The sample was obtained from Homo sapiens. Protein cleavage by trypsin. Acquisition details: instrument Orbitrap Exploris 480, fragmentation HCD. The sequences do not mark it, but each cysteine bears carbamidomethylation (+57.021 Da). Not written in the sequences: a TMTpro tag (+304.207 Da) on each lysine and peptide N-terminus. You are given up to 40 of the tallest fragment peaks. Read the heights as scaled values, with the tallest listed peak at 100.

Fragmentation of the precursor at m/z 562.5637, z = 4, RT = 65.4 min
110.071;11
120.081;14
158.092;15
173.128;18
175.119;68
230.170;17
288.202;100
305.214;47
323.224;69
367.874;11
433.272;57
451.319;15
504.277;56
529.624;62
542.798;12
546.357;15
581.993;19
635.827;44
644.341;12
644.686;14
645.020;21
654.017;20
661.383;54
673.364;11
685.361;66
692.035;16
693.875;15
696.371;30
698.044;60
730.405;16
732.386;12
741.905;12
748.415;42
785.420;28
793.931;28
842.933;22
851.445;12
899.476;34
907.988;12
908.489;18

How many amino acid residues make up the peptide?
Peptide length = 17 residues.

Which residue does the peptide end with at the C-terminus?
R, arginine.

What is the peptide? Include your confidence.
QLDSIVGERGRLDSELR 0.99

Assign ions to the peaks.
m/z 158.092: y1-17
m/z 175.119: y1
m/z 288.202: y2
m/z 305.214: whole tag
m/z 367.874: y9(3+)
m/z 433.272: b1
m/z 504.277: y4
m/z 529.624: y14(3+)
m/z 542.798: y9-17(2+)
m/z 546.357: b2
m/z 581.993: b13(3+)
m/z 635.827: y11-17(2+)
m/z 644.341: y11(2+)
m/z 654.017: b15(3+)
m/z 661.383: b3
m/z 685.361: y12-17(2+)
m/z 693.875: y12(2+)
m/z 730.405: b4-18
m/z 732.386: y6
m/z 741.905: y13-17(2+)
m/z 748.415: b4
m/z 785.420: y14-17(2+)
m/z 793.931: y14(2+)
m/z 842.933: y15-17(2+)
m/z 851.445: y15(2+)
m/z 899.476: y16-17(2+)
m/z 907.988: y16(2+)
m/z 908.489: y16(2+)+i

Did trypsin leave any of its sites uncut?
Yes; the enzyme missed 2, after R9 and R11.

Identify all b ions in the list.
b1, b2, b3, b4, b13 and b15.

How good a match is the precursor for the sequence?
Computed m/z 562.5649, giving -2.1 ppm error.

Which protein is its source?
Keratin, type II cytoskeletal 5 (KRT5, P13647), residues 229 to 245 (not unique: other genes encoding it, 2).